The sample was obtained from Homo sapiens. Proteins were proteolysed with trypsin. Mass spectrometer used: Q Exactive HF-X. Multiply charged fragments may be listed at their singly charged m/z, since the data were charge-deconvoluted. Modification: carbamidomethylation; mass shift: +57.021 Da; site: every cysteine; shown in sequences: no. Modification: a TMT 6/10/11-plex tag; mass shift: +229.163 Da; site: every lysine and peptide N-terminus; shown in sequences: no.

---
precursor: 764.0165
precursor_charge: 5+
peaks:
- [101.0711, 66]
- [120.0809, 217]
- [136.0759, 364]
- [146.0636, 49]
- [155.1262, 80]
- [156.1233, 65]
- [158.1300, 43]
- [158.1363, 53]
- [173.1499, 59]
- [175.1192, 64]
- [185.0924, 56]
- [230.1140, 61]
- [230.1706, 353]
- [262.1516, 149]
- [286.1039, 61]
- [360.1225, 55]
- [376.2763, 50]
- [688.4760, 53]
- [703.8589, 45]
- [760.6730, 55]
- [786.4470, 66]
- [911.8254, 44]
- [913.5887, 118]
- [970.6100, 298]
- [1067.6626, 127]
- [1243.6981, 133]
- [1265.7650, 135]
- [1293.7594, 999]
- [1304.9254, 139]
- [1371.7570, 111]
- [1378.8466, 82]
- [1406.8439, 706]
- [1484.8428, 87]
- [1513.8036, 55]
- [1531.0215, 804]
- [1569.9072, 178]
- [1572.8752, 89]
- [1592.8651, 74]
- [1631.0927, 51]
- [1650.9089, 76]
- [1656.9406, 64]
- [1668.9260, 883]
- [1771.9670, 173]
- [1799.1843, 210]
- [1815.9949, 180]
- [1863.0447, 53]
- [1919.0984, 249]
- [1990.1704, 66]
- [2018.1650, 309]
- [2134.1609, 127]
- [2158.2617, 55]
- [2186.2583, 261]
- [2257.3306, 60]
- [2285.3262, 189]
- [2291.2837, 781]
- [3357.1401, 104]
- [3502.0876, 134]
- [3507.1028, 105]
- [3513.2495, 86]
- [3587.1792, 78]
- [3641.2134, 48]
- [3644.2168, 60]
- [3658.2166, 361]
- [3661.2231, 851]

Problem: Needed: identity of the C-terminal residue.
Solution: Arginine, symbol R.

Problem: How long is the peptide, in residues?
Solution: It contains 28 residues.

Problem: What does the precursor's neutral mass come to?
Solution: The value is 3815.046 Da, the product of (m/z − 1.00728) and 5.

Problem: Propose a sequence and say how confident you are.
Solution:
- KTPQGPPEIYSDTQFPSLQSTAKHVESR (secure)

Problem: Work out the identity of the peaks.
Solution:
| m/z | ion |
|---|---|
| 1293.7594 | b8 |
| 1668.9260 | y13 |
| 1406.8439 | b9 |
| 136.0759 | imm. Y |
| 230.1706 | whole tag |
| 970.6100 | b5 |
| 120.0809 | imm. F |
| 1815.9949 | y14 |
| 1569.9072 | b10 |
| 1771.9670 | b12 |
| 262.1516 | y2 |
| 1265.7650 | a8 |
| 1243.6981 | y9 |
| 1067.6626 | b6 |
| 913.5887 | b4 |
| 1371.7570 | y10 |
| 1484.8428 | y11 |
| 1378.8466 | a9 |
| 1650.9089 | y13-H2O |
| 101.0711 | imm. Q |
| 786.4470 | y12^2 |
| 175.1192 | y1 |
| 1656.9406 | b11 |
| 230.1140 | internal TQ |
| 185.0924 | internal PS |
| 688.4760 | b2 |

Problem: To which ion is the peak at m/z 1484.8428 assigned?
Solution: That's y11 at m/z 1484.8428, in other words the last 11 residues (LQSTAKHVESR), charge 1+.